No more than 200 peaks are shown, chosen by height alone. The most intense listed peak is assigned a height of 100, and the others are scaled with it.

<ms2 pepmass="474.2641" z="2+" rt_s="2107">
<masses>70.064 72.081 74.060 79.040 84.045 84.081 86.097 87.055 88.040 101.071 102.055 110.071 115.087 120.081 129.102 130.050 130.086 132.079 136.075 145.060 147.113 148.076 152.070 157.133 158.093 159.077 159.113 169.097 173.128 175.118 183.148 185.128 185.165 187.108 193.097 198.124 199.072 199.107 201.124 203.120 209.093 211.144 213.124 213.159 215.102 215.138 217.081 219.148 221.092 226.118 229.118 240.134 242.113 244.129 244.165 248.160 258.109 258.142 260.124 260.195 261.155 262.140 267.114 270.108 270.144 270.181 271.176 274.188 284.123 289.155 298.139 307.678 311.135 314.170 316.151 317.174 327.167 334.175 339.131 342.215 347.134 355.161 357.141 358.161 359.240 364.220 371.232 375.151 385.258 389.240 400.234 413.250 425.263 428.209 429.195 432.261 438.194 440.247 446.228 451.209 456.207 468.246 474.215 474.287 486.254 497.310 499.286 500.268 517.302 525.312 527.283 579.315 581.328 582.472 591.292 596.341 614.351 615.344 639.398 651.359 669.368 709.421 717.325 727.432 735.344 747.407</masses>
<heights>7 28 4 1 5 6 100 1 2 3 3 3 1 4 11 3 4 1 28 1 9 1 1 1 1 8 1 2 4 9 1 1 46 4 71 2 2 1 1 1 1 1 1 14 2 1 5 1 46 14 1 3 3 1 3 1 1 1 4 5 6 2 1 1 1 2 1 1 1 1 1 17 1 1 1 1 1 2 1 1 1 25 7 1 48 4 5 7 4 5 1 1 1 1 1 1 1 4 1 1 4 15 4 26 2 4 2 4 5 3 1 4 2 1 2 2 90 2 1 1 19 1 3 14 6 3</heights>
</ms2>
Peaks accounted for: immonium P at 70.064; immonium E-H2O at 84.045; immonium K-NH3 at 84.081; immonium L/I at 86.097; immonium Q at 101.071; immonium E at 102.055; y_1-H2O at 129.102; y_1-NH3 at 130.086; immonium Y at 136.075; y_1 at 147.113; internal LP-CO at 183.148; a_2 at 193.097; internal PQ-CO at 198.124; internal LP at 211.144; b_2 at 221.092; internal PQ at 226.118; internal QE at 258.109; y_2 at 260.195; y_5^2+ at 307.678; b_3 at 334.175; internal PQE at 355.161; y_6^2+ at 364.220; y_3-H2O at 371.232; y_3 at 389.240; internal LPQE at 468.246; y_4-H2O at 499.286; y_4-NH3 at 500.268; y_4 at 517.302; y_5-H2O at 596.341; y_5 at 614.351; y_6-H2O at 709.421; y_6 at 727.432
Peptide call: GYLPQELK
Confidence: 99%
Also possible: none found
Monoisotopic mass: 946.5124 Da; Error: +1.3 ppm; Bonds covered: 6 of 7; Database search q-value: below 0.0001; Protein match: Amidohydrolase-related domain-containing protein (SMACR_09539, A0A8S9A0V4); Location: 341-348; Order not shown by the fragments: G1-Y2

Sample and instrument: Sample from Sordaria macrospora. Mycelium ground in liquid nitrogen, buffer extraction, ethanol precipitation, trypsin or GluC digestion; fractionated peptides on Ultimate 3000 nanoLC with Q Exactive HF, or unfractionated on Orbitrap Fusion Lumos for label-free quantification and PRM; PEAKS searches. Sample conditions: strain: R19027 (wild type); genotype: wild type; genome: PRJNA391581; material: mycelium; time: 7 days; medium: BMM liquid medium; method: trypsin digestion, pH 8. Proteins were digested with trypsin.